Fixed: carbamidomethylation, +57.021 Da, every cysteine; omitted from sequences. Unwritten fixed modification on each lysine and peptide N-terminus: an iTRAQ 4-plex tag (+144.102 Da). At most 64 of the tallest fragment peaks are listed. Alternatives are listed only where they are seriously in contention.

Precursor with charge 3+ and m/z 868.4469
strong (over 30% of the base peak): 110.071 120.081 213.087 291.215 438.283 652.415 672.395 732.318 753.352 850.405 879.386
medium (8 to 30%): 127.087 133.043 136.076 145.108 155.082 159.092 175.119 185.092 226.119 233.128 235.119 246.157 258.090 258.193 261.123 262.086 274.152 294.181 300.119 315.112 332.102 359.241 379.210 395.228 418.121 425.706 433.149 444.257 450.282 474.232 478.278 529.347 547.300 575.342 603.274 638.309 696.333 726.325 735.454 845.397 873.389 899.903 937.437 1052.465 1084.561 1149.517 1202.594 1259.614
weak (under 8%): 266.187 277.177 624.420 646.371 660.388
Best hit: ITPPVTCGNFIGPCCLPHFK
Posterior probability: 0.99
Other candidates: -
PTMs: only the fixed ones
Molecular formula: C112[13C]6H183N29[15N]2O29S3
Explained intensity: 45%
Bonds covered: 10 of 19
Protein's organism: Mus musculus
Order not shown by the fragments: P3-V5, T6-N9, F10-I11, P13-L16
Fragment annotation:
291.215  y1
438.283  y2
575.342  y3
672.395  y4
1202.594  y8
1259.614  y9
258.193  b1
359.241  b2
652.415  b5
1084.561  b9
735.454  b6-H2O
624.420  a5
294.181  internal PPV
315.112  internal GPC
332.102  internal CGN
395.228  internal TPPV
418.121  internal PCC
433.149  internal TCGN
110.071  imm(H)
120.081  imm(F)
133.043  imm(C(cam))
145.108  intact tag

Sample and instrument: Sample origin: Mus musculus. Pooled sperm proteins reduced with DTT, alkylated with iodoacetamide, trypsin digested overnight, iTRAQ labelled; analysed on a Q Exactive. Recorded for this sample: material: sperm; itraq mix: Cmtm4 knockout and wild type. For digestion, trypsin was used. Spectra from Q Exactive.